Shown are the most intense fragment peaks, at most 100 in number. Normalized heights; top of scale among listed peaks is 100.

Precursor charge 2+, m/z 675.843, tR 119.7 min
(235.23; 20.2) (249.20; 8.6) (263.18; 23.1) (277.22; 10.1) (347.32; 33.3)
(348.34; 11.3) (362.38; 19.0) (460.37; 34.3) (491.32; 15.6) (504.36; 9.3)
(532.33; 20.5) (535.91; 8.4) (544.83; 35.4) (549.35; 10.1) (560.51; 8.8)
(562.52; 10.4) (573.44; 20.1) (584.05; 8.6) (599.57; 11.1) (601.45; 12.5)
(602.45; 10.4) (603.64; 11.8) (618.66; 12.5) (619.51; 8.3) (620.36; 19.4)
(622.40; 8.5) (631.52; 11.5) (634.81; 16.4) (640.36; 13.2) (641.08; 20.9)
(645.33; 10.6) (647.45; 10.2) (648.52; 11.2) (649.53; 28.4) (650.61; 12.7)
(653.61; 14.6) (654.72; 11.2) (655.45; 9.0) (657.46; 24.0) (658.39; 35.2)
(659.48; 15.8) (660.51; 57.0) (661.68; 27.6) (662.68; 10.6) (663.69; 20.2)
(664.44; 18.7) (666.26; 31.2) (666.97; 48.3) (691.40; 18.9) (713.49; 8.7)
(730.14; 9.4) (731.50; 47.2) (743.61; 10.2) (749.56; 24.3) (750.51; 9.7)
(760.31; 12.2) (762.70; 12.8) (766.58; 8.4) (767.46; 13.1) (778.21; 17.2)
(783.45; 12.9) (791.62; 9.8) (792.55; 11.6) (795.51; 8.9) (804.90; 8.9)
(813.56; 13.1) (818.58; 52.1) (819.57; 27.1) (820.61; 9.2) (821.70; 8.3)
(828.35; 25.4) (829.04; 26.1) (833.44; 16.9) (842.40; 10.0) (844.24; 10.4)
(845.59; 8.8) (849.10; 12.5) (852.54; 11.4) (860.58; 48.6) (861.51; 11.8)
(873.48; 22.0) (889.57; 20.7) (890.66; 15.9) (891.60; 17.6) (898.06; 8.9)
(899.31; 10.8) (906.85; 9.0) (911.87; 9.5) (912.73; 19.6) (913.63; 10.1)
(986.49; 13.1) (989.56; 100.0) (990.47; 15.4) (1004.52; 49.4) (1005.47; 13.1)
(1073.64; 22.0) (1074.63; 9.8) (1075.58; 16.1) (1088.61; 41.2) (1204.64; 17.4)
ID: DFVEEASLLAEK, 0.99
Modifications: none
Elemental formula: C60H95N13O22
Intensity explained: 42%
Cleavages seen: 10 of 11
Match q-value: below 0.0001
Observed mass: 1349.671 Da
Residues whose order the peaks leave open: D1-F2
Ion assignments: 347.32: y3, 460.37: y4, 573.44: y5, 660.51: y6, 731.50: y7, 860.58: y8, 989.56: y9, 1088.61: y10, 544.83: y10++, 263.18: b2, 362.38: b3, 491.32: b4, 620.36: b5, 691.40: b6, 1004.52: b9, 1075.58: b10, 1204.64: b11, 713.49: y7-H2O, 873.48: b8-H2O, 235.23: a2, 666.97: parent-H2O++, 661.68: y6 isotope, 861.51: y8 isotope, 990.47: y9 isotope, 1005.47: b9 isotope

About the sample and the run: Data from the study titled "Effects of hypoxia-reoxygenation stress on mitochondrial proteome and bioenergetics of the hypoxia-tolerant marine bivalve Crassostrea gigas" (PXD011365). Organism: Magallana gigas. Conditions of this sample: material: gill mitochondria; extract: phosphoprotein-enriched mitochondrial proteins. Digestion was done with trypsin. Dissociation method: CID. Expect fragment mass errors of up to 0.5 m/z.